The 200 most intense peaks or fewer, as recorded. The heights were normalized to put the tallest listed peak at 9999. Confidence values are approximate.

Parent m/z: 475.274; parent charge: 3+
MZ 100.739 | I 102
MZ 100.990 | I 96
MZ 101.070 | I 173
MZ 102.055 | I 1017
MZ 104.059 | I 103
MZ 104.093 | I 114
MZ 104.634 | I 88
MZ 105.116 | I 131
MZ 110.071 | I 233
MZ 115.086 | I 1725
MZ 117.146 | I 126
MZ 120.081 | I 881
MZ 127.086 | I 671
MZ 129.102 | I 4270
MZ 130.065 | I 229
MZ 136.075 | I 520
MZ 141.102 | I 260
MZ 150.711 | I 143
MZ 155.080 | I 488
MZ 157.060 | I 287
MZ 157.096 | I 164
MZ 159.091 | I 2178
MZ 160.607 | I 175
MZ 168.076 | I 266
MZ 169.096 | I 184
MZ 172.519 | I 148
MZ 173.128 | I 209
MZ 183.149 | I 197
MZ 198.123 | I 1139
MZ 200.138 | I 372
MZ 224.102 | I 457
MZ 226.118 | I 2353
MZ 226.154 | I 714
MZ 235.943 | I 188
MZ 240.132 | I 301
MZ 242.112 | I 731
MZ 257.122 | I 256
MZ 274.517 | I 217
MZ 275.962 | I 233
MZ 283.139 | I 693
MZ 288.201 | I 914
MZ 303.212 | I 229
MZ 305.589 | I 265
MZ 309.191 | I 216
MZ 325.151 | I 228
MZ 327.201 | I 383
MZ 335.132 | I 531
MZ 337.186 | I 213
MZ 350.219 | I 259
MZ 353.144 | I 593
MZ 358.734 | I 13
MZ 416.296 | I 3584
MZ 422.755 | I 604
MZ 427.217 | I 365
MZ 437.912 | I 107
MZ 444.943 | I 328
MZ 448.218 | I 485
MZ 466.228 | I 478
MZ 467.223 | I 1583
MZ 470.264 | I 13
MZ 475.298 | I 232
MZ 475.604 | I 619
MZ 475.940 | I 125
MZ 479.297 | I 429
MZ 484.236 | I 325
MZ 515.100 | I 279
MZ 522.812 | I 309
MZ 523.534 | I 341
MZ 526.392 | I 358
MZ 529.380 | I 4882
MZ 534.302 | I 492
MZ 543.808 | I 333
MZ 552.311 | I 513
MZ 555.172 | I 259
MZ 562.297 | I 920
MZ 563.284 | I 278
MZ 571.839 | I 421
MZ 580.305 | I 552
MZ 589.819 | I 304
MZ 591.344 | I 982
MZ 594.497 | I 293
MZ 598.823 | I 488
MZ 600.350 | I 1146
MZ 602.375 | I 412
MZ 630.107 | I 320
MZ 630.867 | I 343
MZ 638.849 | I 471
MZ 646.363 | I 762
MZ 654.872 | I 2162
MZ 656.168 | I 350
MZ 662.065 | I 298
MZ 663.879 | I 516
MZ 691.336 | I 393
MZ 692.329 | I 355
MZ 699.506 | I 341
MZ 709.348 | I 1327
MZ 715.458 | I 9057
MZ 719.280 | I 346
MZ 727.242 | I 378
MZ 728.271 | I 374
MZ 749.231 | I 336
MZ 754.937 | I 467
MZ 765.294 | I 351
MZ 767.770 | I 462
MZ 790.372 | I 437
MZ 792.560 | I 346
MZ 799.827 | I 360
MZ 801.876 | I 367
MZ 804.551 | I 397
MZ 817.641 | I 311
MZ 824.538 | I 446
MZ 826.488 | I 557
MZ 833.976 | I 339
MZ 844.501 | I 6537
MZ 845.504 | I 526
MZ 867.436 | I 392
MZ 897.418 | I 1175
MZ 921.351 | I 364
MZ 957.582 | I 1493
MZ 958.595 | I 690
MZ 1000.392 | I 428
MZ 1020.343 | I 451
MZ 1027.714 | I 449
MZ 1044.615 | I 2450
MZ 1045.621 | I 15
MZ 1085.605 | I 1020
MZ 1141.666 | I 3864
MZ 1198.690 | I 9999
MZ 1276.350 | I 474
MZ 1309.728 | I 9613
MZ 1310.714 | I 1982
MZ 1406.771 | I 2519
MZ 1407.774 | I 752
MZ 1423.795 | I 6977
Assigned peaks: 288.201 = y2 +RL, 416.296 = y3 +K, 529.380 = y4 +L, 715.458 = y5 +W, 844.501 = y6 +E, 422.755 = y6++, 957.582 = y7 +L, 479.297 = y7++, 1044.615 = y8 +S, 522.812 = y8++, 1141.666 = y9 +P, 1198.690 = y10 +G, 663.879 = y11++ +Q, 226.118 = b2 +PQ, 283.139 = b3 +G, 467.223 = b5 +PS, 580.305 = b6 +L, 709.348 = b7 +E, 200.138 = y3-NH3++, 826.488 = y6-H2O, 1309.728 = y11-NH3, 654.872 = y11-H2O++, 562.297 = b6-H2O, 563.284 = b6-NH3, 691.336 = b7-H2O, 692.329 = b7-NH3, 198.123 = a2, 552.311 = a6, 1423.795 = parent, 127.086 = int(GP-CO), 155.080 = int(GP), 224.102 = int(GPS-H2O), 242.112 = int(GPS), 427.217 = int(PSLE), 101.070 = immonium Q, 102.055 = immonium E, 159.091 = immonium W, 845.504 = y6 M+1, 1045.621 = y8 M+1
Top hit: PQGPSLEWLKRL
Assignment confidence: very strong, 99%
Close rivals: n/a
PTMs: none
Matched intensity: 65%
Bonds covered: 10 of 11
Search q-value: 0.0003
Observed mass: 1422.800 Da
Residues whose order the peaks leave open: R11-L12

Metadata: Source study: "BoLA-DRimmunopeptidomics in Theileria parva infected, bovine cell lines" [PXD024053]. The material is from Bos taurus. Data were acquired on peptides that had not been treated with a protease.